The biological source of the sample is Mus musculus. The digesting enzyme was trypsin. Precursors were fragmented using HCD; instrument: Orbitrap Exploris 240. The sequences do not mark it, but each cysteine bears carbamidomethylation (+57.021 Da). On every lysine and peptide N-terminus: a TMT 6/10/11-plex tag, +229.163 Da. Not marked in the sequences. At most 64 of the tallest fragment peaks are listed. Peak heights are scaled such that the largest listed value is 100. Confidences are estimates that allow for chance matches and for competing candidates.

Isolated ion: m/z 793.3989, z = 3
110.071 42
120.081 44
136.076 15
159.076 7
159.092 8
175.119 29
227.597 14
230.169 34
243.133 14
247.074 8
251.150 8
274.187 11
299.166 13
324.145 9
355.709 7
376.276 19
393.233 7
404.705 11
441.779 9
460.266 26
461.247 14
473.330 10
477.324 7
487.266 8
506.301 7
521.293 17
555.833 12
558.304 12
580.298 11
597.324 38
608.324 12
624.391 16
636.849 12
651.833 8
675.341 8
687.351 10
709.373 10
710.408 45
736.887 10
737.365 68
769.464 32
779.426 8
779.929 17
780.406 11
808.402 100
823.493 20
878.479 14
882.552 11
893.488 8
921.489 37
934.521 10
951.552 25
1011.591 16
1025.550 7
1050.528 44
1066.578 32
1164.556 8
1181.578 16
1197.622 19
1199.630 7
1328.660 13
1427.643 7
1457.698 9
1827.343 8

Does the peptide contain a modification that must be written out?
Negative.

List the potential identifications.
- YQSEAIEMMDQIIHWVR 0.99

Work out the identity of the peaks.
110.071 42 imm. H
120.081 44 ?
136.076 15 imm. Y
159.076 7 ?
159.092 8 imm. W
175.119 29 y1
227.597 14 ?
230.169 34 intact tag
243.133 14 internal-IE
247.074 8 internal-MD
251.150 8 internal-IH
274.187 11 y2
299.166 13 y4(2+)
324.145 9 internal-HW
355.709 7 y5(2+)
376.276 19 ?
393.233 7 b1
404.705 11 ?
441.779 9 ?
460.266 26 y3
461.247 14 ?
473.330 10 ?
477.324 7 ?
487.266 8 ?
506.301 7 ?
521.293 17 b2
555.833 12 ?
558.304 12 ?
580.298 11 y4-NH3
597.324 38 y4
608.324 12 b3
624.391 16 ?
636.849 12 ?
651.833 8 ?
675.341 8 ?
687.351 10 ?
709.373 10 a4
710.408 45 y5
736.887 10 ?
737.365 68 b4
769.464 32 ?
779.426 8 ?
779.929 17 ?
780.406 11 a5
808.402 100 b5
823.493 20 y6
878.479 14 ?
882.552 11 ?
893.488 8 a6
921.489 37 b6
934.521 10 y7-NH3
951.552 25 y7
1011.591 16 ?
1025.550 7 ?
1050.528 44 b7
1066.578 32 y8
1164.556 8 ?
1181.578 16 b8
1197.622 19 y9
1199.630 7 ?
1328.660 13 y10
1427.643 7 b10
1457.698 9 y11
1827.343 8 ?

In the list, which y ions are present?
y1, y2, y3, y4, y5, y6, y7, y8, y9, y10 and y11.

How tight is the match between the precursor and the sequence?
Calculated m/z: 793.3993; error: -0.5 ppm.